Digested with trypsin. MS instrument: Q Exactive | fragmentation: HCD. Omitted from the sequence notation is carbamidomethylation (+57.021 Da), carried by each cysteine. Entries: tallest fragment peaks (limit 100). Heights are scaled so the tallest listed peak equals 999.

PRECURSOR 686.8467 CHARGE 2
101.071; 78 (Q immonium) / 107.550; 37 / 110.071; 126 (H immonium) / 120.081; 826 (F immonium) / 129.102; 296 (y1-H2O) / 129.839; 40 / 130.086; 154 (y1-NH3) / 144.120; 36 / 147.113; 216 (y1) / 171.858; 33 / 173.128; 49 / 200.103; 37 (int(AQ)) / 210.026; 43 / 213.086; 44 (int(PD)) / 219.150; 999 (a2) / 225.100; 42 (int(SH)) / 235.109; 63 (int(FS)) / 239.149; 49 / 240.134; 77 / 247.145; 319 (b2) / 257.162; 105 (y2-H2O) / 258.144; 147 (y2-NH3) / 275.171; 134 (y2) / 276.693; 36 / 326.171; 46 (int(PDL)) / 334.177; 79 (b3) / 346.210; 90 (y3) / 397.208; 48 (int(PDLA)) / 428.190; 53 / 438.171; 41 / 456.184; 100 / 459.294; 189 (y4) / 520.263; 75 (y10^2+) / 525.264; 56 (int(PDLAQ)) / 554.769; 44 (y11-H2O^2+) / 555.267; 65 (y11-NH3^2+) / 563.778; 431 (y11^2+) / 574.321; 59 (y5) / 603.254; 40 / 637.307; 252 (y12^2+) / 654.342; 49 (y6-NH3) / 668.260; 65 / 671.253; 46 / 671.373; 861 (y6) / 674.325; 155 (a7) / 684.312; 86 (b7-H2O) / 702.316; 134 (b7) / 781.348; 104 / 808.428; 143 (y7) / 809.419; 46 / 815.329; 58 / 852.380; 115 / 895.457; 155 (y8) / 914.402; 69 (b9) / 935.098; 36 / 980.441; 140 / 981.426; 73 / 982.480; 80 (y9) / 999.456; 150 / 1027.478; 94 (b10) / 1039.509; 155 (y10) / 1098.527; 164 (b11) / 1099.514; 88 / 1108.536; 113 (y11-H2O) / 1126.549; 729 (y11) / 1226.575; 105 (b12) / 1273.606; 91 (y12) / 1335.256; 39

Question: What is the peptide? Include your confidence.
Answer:
- VFSGSSHPDLAQK, 0.99

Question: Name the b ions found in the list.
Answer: b2, b3, b7, b9, b10, b11 and b12.

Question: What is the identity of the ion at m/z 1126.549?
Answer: Peak m/z 1126.549 -> y11: the last 11 residues (SGSSHPDLAQK), charge 1+.

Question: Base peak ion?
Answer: The signal at m/z 219.150 is annotated a2: the first 2 residues (VF), charge 1+, minus CO.

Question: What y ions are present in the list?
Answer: y1, y2, y3, y4, y5, y6, y7, y8, y9, y10, y11 and y12.